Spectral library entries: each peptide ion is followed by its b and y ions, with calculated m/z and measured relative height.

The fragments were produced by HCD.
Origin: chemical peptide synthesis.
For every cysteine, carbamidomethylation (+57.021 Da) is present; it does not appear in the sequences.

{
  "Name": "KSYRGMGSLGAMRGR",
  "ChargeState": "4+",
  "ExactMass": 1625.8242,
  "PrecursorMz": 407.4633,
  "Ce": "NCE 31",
  "mass": [500.250, 471.240, 546.774, 452.743, 324.174, 175.119, 380.716, 416.885, 424.232, 518.263, 232.140, 465.904, 647.341, 484.911, 260.145, 519.263, 519.282, 490.753, 295.663, 434.211, 130.085],
  "rel_int": [100, 10, 5, 5, 2, 2, 1, 1, 1, 1, 1, 1, 1, 1, 1, 1, 1, 1, 1, 1, 1],
  "assignment": ["y(14)(3+)", "y(13)(3+)", "y(11)(2+)", "y(9)(2+)", "y(6)(2+)", "y(1)", "y(7)(2+)", "y(12)(3+)", "y(8)(2+)", "y(10)(2+)", "y(2)", "b(13)(3+)", "y(6)", "b(14)(3+)", "y(4)(2+)", "b(10)(2+)", "y(4)", "b(9)(2+)", "y(5)(2+)", "b(8)(2+)", "y(3)(3+)"]
}

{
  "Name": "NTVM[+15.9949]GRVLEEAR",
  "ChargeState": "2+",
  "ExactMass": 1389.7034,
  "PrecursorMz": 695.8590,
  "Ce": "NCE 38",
  "mass": [246.156, 175.119, 216.098, 375.199, 716.394, 617.325, 504.241, 1016.519, 1145.562, 465.262, 315.166],
  "rel_int": [100, 91, 35, 23, 12, 12, 11, 10, 9, 8, 8],
  "assignment": ["y(2)", "y(1)", "b(2)", "y(3)", "y(6)", "y(5)", "y(4)", "b(9)", "b(10)", "y(8)(2+)", "b(3)"]
}

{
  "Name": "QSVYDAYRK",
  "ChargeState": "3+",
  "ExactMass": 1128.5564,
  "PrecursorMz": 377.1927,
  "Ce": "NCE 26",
  "mass": [408.206, 652.341, 269.161, 537.314, 466.277, 815.405, 326.674, 457.740, 303.214, 492.233, 501.256, 147.113, 233.642, 216.098, 478.230],
  "rel_int": [100, 74, 65, 62, 44, 34, 26, 21, 11, 9, 8, 6, 5, 1, 1],
  "assignment": ["y(6)(2+)", "y(5)", "y(4)(2+)", "y(4)", "y(3)", "y(6)", "y(5)(2+)", "y(7)(2+)", "y(2)", "b(8)(2+)", "y(8)(2+)", "y(1)", "y(3)(2+)", "b(2)", "b(4)"]
}